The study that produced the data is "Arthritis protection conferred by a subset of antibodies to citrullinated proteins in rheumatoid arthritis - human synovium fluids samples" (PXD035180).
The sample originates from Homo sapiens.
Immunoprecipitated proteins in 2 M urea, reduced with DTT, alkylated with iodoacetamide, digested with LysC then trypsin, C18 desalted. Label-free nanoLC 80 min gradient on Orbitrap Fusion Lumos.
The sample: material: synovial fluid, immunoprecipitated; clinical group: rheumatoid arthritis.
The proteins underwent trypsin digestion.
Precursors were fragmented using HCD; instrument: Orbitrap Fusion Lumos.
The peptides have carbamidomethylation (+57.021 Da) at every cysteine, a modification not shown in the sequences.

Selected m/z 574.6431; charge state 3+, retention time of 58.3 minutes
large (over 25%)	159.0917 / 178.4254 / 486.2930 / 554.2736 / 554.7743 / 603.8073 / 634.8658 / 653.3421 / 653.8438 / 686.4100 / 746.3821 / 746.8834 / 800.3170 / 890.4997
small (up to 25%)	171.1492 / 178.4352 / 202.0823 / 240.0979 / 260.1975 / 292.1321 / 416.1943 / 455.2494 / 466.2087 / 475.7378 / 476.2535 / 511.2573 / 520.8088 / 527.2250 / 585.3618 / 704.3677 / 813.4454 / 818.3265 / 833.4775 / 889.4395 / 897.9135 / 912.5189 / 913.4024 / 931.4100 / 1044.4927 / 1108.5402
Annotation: y2 +IK (260.1975), y4 +PE (486.2930), y5 +V (585.3618), y6 +T (686.4100), y7 +F (833.4775), y8 +G (890.4997), b2 +M[Dioxidation]K (292.1321), b4 +AL (476.2535), b6 +VE (704.3677), b8 +QG (889.4395)
Peptide candidates:
1. M[Dioxidation]KALVEQGFTVPEIK: fairly confident, 85%
2. another sequence or form: doubtful, 15%
Molecular formula: C77H128N18O24S
Theoretical neutral mass: 1720.9070 Da
Mass error: +0.3 ppm
Matched intensity: 29%
Bonds covered: 9 of 14
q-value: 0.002
Protein match: Apolipoprotein B-100 (APOB, P04114)
Species: Homo sapiens
Observed mass: 1720.907 Da
Order not fixed by the main ion series: M1-K2, A3-L4, V5-E6, P12-E13, I14-K15